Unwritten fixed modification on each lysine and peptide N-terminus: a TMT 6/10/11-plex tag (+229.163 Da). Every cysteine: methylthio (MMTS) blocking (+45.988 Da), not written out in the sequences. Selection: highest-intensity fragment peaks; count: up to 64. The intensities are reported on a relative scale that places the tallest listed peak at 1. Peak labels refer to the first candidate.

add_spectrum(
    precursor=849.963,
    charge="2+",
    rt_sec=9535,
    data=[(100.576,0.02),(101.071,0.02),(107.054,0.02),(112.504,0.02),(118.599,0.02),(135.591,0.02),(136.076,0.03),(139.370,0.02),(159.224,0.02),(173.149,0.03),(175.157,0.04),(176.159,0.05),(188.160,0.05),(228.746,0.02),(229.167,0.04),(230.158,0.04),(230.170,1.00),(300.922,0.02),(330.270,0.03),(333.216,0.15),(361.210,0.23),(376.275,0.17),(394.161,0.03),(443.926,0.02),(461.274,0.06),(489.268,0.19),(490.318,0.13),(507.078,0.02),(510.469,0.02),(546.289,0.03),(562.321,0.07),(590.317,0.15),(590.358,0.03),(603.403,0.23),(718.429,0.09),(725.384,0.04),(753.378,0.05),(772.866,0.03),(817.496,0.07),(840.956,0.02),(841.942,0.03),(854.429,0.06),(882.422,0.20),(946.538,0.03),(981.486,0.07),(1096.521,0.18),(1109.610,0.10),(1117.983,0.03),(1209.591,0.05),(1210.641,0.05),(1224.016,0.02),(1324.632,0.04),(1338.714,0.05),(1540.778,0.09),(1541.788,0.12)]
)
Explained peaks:
376.275	y1 +K
490.318	y2 +N
603.403	y3 +L
718.429	y4 +D
817.496	y5 +V
946.538	y6 +E
1109.610	y7 +Y
1210.641	y8 +T
1338.714	y9 +Q
361.210	b1 +M
489.268	b2 +Q
590.317	b3 +T
753.378	b4 +Y
882.422	b5 +E
981.486	b6 +V
1096.521	b7 +D
1209.591	b8 +L
333.216	a1
461.274	a2
562.321	a3
725.384	a4
854.429	a5
840.956	parent-H2O++
394.161	internal-TYE
101.071	immonium Q
136.076	immonium Y
230.170	cleaved tag
What it could be: {"MQTYEVDLNK": 0.99}
Modifications: only the fixed ones; Explained intensity: 79%; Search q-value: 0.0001; Protein: Succinate dehydrogenase [ubiquinone] iron-sulfur subunit, mitochondrial (SDHB, A0A5F9CBI8); Residues: 58-67; Taxon: Oryctolagus cuniculus; Order taken from the database: none

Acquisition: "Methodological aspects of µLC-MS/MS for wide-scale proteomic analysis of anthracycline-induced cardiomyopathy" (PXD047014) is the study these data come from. Sample from Oryctolagus cuniculus. Recorded for this sample: strain: New Zealand White; material: left ventricular myocardium; tmt channels: daunorubicin-treated and saline control, 3 animals each. Protease for the digest: trypsin. Instrument = Q Exactive; fragmentation = HCD.